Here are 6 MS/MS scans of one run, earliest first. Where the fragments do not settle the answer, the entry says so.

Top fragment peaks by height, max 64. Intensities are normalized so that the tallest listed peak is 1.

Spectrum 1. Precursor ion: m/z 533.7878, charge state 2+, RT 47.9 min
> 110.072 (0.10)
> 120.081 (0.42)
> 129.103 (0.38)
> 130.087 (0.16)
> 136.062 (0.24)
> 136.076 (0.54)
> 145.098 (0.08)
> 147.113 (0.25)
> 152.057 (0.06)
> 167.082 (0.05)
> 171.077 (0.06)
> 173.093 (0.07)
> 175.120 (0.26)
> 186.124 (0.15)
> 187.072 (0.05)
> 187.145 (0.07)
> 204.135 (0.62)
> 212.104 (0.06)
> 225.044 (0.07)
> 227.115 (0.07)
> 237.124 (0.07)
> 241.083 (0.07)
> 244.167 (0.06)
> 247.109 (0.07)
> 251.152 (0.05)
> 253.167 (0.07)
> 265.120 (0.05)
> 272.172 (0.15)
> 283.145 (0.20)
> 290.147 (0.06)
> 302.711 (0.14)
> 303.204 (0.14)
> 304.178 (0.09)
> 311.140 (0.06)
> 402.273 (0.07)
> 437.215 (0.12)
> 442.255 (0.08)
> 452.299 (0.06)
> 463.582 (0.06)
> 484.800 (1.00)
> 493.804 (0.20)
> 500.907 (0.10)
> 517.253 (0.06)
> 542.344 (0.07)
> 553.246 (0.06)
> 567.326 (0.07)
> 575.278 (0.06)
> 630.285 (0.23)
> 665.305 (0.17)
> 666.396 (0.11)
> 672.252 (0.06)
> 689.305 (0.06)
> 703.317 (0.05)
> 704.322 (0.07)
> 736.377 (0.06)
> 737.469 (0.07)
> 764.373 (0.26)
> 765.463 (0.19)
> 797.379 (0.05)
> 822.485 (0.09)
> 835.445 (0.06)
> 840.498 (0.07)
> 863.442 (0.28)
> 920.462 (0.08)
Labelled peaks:
y1 147.113
y2 204.135
y3 303.204
y4 402.273
y7 797.379
b5 665.305
b6 764.373
b7 863.442
b8 920.462
y1-H2O 129.103
y1-NH3 130.087
y2-H2O 186.124
b2-NH3 253.167
b4-H3PO4 452.299
b5-H3PO4 567.326
b6-H3PO4 666.396
b7-H3PO4 765.463
b8-H3PO4 822.485
a6 736.377
a7 835.445
precursor-H3PO4++ 484.800
Top hit: IRS[+79.9663]LDVVGK (confidence 0.99)
Mods: phosphorylation on S3; Formula: C43H80N13O16P; Mass error: +2.5 ppm; Observed mass: 1065.561 Da

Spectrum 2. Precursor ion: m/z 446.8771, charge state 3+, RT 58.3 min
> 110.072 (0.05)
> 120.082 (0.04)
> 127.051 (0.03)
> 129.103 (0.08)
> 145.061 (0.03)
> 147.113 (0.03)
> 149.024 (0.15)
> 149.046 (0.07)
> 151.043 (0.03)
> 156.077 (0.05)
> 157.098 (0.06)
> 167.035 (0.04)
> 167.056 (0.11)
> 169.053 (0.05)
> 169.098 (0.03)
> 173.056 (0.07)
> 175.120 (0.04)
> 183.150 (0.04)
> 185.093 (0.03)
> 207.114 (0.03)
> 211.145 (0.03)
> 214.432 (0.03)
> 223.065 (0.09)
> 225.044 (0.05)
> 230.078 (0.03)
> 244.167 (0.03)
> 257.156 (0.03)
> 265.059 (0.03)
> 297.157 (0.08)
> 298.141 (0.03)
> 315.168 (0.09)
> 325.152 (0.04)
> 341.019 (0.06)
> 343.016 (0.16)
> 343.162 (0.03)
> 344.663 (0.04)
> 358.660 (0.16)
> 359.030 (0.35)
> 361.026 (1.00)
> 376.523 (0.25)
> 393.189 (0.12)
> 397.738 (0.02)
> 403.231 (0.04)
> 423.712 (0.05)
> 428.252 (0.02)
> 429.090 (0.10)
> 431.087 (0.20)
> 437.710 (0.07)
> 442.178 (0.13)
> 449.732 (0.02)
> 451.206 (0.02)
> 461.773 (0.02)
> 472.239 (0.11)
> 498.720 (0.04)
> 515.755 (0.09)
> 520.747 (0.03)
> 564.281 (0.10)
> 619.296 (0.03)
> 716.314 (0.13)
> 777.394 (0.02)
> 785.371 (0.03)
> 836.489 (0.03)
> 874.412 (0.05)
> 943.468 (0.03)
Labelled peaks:
y1 175.120
y3 403.231
y6 777.394
b2 211.145
y4-H2O++ 257.156
y5-NH3++ 315.168
y7-H3PO4++ 423.712
y8-H3PO4 943.468
y8-H3PO4++ 472.239
y9-H3PO4++ 515.755
y10-H3PO4++ 564.281
a2 183.150
Top hit: LPSPS[+79.9663]MDKIDR (confidence 0.85)
Mods: phosphorylation on S5; Formula: C53H92N15O21PS; Mass error: +3.3 ppm; From protein: E3 ubiquitin-protein ligase TRIM36 (TRIM36, Q9NQ86); Observed mass: 1337.609 Da

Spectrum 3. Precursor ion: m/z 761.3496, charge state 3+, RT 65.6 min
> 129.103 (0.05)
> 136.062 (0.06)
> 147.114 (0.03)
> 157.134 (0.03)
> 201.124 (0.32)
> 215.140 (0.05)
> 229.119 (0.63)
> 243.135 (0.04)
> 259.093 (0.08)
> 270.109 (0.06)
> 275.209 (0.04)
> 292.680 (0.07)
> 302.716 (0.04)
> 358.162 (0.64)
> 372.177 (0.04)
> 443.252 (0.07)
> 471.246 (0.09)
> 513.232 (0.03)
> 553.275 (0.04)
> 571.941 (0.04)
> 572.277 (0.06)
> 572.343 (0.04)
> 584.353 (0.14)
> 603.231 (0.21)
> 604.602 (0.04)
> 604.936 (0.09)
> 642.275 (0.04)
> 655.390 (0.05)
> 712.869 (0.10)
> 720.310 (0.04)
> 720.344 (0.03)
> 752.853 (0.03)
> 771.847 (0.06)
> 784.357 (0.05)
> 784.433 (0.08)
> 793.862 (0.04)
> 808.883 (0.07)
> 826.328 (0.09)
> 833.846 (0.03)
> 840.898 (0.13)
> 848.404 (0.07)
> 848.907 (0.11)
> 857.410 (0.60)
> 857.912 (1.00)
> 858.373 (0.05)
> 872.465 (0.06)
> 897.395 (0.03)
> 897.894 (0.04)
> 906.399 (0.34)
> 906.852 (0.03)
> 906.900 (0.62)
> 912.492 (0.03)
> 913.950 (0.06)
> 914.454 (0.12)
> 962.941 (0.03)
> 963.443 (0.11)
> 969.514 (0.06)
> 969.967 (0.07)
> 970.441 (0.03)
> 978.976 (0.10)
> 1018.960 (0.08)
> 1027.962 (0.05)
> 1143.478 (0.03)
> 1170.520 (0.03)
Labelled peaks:
y1 147.114
y2 275.209
y9 1170.520
y13++ 771.847
y16++ 906.399
y17++ 962.941
b2 229.119
b3 358.162
b4 471.246
y1-H2O 129.103
y5-H3PO4 572.343
y15-H3PO4++ 808.883
y16-H3PO4++ 857.410
y16-H2O++ 897.395
y16-NH3++ 897.894
y17-H3PO4++ 913.950
a2 201.124
a4 443.252
int. EL-CO 215.140
int. EL 243.135
int. EE 259.093
int. PGD 270.109
int. EEL 372.177
int. PGDSGV 513.232
y16-H3PO4++ isotope 857.912
y16++ isotope 906.900
y17-H3PO4++ isotope 914.454
Top hit: VEELPGDSGVEFTHDES[+79.9663]VKK (confidence 0.65) / VEELPGDSGVEFT[+79.9663]HDESVKK (confidence 0.20)
From protein: F-box only protein 2 (FBXO2, Q9UK22); Observed mass: 2281.027 Da

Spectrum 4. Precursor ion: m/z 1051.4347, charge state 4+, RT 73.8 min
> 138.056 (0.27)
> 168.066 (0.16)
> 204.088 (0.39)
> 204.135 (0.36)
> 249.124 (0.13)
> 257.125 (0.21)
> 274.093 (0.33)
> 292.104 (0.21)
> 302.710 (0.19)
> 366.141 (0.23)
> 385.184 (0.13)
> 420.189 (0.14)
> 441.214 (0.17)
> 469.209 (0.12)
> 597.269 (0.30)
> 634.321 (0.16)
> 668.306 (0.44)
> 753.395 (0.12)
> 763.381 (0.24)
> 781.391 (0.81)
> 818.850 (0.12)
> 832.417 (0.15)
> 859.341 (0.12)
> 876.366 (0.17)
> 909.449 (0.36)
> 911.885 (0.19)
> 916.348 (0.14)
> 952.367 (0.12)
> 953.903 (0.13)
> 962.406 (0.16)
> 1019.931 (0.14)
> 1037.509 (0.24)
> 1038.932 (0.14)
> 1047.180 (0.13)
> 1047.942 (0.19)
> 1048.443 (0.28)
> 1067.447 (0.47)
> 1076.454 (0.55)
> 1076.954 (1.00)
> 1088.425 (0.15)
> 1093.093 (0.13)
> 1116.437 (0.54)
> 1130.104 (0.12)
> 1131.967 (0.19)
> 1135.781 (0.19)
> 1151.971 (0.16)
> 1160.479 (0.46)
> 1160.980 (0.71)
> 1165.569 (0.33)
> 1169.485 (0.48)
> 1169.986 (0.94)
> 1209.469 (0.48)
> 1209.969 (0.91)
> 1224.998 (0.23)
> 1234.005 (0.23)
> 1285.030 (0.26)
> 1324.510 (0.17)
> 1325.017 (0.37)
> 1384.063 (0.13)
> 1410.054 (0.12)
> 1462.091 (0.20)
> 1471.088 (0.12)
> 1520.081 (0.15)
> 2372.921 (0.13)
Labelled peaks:
y2 204.135
y7 832.417
y15++ 818.850
y16++ 876.366
y17++ 911.885
y21++ 1116.437
y23++ 1209.469
y25++ 1324.510
b2 249.124
b4 469.209
b5 597.269
b6 668.306
b7 781.391
b8 909.449
b9 1037.509
b10 1165.569
y20-H3PO4++ 1038.932
y21-H3PO4++ 1067.447
y22-H3PO4++ 1131.967
y23-H3PO4++ 1160.479
y24-H3PO4++ 1224.998
b7-H2O 763.381
a4 441.214
a7 753.395
precursor-NH3++++ 1047.180
int. QQQ 385.184
int. GYQA 420.189
y23-H3PO4++ isotope 1160.980
y23++ isotope 1209.969
y25++ isotope 1325.017
Top hit: FTGYQAIQQQSSSETEGEGGNT[+79.9663]ADASSEEEGDRVEEDGK (confidence 0.95)
Mods: phosphorylation on T22; Formula: C165H253N48O79P; Mass error: +2.5 ppm; From protein: Hepatoma-derived growth factor-related protein 3 (HDGFL3, Q9Y3E1); Observed mass: 4201.710 Da

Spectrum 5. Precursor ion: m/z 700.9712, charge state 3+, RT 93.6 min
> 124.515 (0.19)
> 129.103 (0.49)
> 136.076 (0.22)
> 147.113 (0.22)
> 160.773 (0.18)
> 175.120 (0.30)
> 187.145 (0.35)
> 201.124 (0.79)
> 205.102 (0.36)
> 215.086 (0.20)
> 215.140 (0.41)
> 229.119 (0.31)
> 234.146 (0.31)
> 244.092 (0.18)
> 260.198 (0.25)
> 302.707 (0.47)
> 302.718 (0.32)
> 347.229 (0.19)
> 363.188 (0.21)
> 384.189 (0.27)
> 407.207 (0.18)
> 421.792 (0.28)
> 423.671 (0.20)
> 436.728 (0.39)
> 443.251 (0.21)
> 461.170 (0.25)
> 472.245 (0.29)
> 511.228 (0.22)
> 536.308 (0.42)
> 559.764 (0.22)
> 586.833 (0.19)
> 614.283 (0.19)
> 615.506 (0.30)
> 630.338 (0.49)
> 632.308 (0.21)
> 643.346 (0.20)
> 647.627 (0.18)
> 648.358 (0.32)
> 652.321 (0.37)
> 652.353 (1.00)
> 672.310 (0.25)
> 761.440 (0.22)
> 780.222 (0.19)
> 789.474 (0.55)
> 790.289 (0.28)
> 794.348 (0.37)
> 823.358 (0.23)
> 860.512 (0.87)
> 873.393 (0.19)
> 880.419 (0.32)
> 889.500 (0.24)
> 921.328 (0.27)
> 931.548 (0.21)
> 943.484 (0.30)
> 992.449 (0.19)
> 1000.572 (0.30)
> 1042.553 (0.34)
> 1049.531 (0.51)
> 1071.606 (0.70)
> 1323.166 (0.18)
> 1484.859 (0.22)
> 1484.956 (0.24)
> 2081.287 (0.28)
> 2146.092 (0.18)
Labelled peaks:
y1 147.113
y2 234.146
y3 363.188
y6 648.358
y7 761.440
y8 889.500
y9 1049.531
b7 790.289
b8 921.328
b8++ 461.170
y1-H2O 129.103
b4-H3PO4 407.207
b4-H2O++ 244.092
b8-H3PO4 823.358
Top hit: S[+79.9663]HSLGNNMMC[+57.0215]QLSVVESK (confidence 0.85) / SHS[+79.9663]LGNNMMC[+57.0215]QLSVVESK (confidence 0.10)
Mods: phosphorylation on S1 and carbamidomethylation on C10; Formula: C81H138N25O32PS3; Mass error: +3.7 ppm; From protein: Ras-specific guanine nucleotide-releasing factor RalGPS1 (RALGPS1, Q5JS13); Observed mass: 2099.892 Da

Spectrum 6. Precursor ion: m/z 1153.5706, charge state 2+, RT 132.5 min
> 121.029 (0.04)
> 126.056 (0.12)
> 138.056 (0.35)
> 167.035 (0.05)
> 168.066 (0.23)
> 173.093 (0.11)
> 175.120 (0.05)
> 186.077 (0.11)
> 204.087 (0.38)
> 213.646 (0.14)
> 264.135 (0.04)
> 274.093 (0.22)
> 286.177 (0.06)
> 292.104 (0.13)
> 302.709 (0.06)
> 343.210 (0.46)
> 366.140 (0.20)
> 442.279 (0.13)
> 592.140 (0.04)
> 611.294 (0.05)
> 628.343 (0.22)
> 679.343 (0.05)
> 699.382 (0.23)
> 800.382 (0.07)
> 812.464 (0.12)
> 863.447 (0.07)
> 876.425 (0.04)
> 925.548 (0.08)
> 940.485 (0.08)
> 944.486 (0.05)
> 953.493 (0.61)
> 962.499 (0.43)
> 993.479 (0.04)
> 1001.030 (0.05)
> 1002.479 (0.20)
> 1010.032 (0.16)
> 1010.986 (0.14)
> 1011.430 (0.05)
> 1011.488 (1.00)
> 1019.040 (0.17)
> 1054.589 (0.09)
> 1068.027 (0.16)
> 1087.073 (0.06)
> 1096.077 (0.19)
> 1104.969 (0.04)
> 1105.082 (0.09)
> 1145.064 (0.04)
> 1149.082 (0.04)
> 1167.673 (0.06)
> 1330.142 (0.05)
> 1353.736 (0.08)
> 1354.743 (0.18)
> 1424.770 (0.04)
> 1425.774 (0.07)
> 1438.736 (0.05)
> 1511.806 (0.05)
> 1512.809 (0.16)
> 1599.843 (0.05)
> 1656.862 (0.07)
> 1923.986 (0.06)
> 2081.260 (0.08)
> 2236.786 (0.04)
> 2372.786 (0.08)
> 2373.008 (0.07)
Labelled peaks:
y1 175.120
y3 343.210
y4 442.279
y6 628.343
y7 699.382
y8 812.464
y9 925.548
y10 1054.589
y11 1167.673
y13 1353.736
y14 1424.770
y15 1511.806
y20++ 1010.986
b2 173.093
b3 286.177
y20-NH3++ 1002.479
precursor-NH3++ 1145.064
y14 isotope 1425.774
Top hit: TALPTSGS[+79.9663]SAGELELLAGEVPAR (confidence 0.40) / TALPTS[+79.9663]GSSAGELELLAGEVPAR (confidence 0.35) / TALPT[+79.9663]SGSSAGELELLAGEVPAR (confidence 0.15)
From protein: Epsin-1 (EPN1, Q9Y6I3); Observed mass: 2305.127 Da

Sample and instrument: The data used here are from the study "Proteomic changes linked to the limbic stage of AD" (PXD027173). Species of origin: Homo sapiens. Postmortem brain regions affected in the limbic stage of Alzheimer's disease (Braak III-IV) were compared with control brains by global proteomics, acetylation stoichiometry and phosphoproteomics. The regions are total hippocampus, CA1, entorhinal cortex and perirhinal cortex. Only 7 runs are deposited here, all from Alzheimer's disease tissue, mostly phosphoproteome runs. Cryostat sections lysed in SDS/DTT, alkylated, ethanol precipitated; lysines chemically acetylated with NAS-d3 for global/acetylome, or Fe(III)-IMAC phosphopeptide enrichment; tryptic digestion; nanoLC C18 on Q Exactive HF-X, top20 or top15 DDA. Conditions of this sample: material: brain tissue, perirhinal cortex; clinical group: Alzheimer's disease (Braak stage III-IV); extract: Fe(III)-IMAC phosphopeptide enrichment. Proteolytic enzyme: trypsin. Ions fragmented via HCD.